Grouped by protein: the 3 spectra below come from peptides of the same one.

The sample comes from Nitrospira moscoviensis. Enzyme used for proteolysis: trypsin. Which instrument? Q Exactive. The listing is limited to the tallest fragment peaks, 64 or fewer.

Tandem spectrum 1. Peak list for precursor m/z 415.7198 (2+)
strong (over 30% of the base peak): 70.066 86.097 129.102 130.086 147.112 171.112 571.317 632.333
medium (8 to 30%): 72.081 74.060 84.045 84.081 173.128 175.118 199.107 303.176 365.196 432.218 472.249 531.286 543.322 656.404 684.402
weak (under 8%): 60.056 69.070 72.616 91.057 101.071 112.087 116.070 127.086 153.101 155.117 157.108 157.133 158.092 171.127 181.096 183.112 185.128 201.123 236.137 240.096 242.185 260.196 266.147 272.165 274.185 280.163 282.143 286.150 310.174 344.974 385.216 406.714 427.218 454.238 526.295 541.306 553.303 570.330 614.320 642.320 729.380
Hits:
1. TPTVEQR (confidence 99%)
What each peak is: 175.12 = y1, 303.18 = y2, 432.22 = y3, 531.29 = y4, 266.15 = y4++, 632.33 = y5, 729.38 = y6, 365.20 = y6++, 199.11 = b2, 157.11 = y1-H2O, 158.09 = y1-NH3, 286.15 = y2-NH3, 614.32 = y5-H2O, 181.10 = b2-H2O, 282.14 = b3-H2O, 74.06 = a1, 171.11 = a2, 406.71 = parent-H2O++, 173.13 = internal TV-CO, 183.11 = internal TV-H2O, 201.12 = internal TV, 427.22 = internal PTVE, 70.07 = P immonium, 72.08 = V immonium, 84.05 = E-H2O immonium, 101.07 = Q immonium, 112.09 = R-NH3 immonium
Likely interfering peptide: RVESVIK/2 at m/z 415.76, with 147.11 = y1, 260.20 = y2, 385.22 = b3, 472.25 = b4, 571.32 = b5, 684.40 = b6

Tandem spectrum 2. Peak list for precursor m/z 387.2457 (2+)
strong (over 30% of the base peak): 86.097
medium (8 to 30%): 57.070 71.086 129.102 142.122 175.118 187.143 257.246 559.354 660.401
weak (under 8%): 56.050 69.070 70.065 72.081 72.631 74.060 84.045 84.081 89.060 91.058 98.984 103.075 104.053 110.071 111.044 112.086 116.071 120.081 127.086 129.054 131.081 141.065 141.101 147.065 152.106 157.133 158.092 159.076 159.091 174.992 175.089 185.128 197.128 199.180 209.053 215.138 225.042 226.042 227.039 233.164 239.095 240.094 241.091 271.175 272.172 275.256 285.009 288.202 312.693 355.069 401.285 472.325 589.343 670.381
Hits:
1. ITSALIR (confidence 99%)
What each peak is: 175.12 = y1, 288.20 = y2, 401.29 = y3, 472.33 = y4, 559.35 = y5, 660.40 = y6, 215.14 = b2, 158.09 = y1-NH3, 271.18 = y2-NH3, 197.13 = b2-H2O, 187.14 = a2, 131.08 = internal SA-CO, 141.07 = internal SA-H2O, 157.13 = internal AL-CO, 159.08 = internal SA, 185.13 = internal AL, 74.06 = T immonium, 86.10 = L/I immonium, 112.09 = R-NH3 immonium

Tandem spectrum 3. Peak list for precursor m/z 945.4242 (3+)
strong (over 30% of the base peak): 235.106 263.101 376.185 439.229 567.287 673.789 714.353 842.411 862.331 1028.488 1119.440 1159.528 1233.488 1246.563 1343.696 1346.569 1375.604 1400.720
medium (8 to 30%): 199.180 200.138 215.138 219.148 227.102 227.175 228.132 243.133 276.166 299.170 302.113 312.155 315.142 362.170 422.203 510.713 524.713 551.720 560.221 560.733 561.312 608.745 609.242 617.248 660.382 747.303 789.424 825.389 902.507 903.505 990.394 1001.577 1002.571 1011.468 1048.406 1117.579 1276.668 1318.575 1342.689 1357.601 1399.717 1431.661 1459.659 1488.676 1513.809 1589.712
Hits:
1. MDRNTEDWANLIESMWQFQYTR (confidence 99%)
What each peak is: 276.17 = y2, 439.23 = y3, 567.29 = y4, 714.35 = y5, 842.41 = y6, 1028.49 = y7, 1159.53 = y8, 1246.56 = y9, 1375.60 = y10, 1488.68 = y11, 747.30 = b6, 862.33 = b7, 1048.41 = b8, 524.71 = b8++, 1119.44 = b9, 560.22 = b9++, 1233.49 = b10, 617.25 = b10++, 1346.57 = b11, 673.79 = b11++, 1459.66 = b12, 422.20 = y3-NH3, 825.39 = y6-NH3, 1011.47 = y7-NH3, 1357.60 = y10-H2O, 551.72 = b9-NH3++, 1318.58 = a11, 1431.66 = a12, 199.18 = internal LI-CO, 200.14 = internal NL-CO, 215.14 = internal IE-CO, 227.18 = internal LI, 228.13 = internal NL, 243.13 = internal IE, 299.17 = internal ANL, 302.11 = internal DW, 315.14 = internal WQ

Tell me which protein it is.
Putative Tn7-like transposition protein C (NITMOv2_0118, A0A0K2G6J0).

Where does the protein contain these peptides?
TPTVEQR (131-137), MDRNTEDWANLIESMWQFQYTR (312-333), ITSALIR (376-382).

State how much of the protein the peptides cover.
36 of 530 residues; coverage 7%.